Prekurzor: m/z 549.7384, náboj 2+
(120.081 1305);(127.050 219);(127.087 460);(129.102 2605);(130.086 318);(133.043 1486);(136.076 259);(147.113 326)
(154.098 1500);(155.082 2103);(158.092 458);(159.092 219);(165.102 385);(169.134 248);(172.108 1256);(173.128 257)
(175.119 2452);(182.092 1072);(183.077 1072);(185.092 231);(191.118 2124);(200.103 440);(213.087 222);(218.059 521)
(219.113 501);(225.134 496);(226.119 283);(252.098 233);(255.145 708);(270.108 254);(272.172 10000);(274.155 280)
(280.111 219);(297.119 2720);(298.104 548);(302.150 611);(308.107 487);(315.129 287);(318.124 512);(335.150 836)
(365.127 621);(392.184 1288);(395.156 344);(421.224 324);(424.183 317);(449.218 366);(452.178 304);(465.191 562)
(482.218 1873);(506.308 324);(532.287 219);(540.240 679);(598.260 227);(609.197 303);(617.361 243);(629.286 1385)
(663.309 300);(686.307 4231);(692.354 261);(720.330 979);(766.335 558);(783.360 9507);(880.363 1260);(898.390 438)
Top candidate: QADPGFFC[+57.0215]R picked at isotope +1 - 0.90
Molecular formula: C48H68N14O14S
Share of listed intensity explained: 61%
Bond coverage: 7 of 8
Source protein: Phosphomevalonate kinase (PMVK, Q15126)
Residues: 85-93
Precursor neutral mass: 1097.462 Da (M+1 peak)
Peak annotations:
120.081: imm(F)
127.087: internal PG-CO
133.043: imm(C(cam))
155.082: internal PG
158.092: y1-NH3
172.108: a2
175.119: y1
182.092: b2-H2O
183.077: b2-NH3
185.092: internal DP-CO
200.103: b2
213.087: internal DP
270.108: internal DPG
280.111: internal FC[+57.0215]-CO
297.119: b3-H2O
298.104: b3-NH3
302.150: internal PGF
308.107: internal FC[+57.0215]
315.129: b3
318.124: y2-NH3
335.150: y2
392.184: y6++
395.156: b4-NH3
449.218: internal PGFF
452.178: b5-NH3
465.191: y3-NH3
482.218: y3
540.240: precursor-H2O++
598.260: b6-H2O
629.286: y4
686.307: y5
766.335: y6-NH3
783.360: y6
898.390: y7

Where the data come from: Source species: Homo sapiens. Cleavage enzyme: trypsin. How were the ions fragmented? By HCD.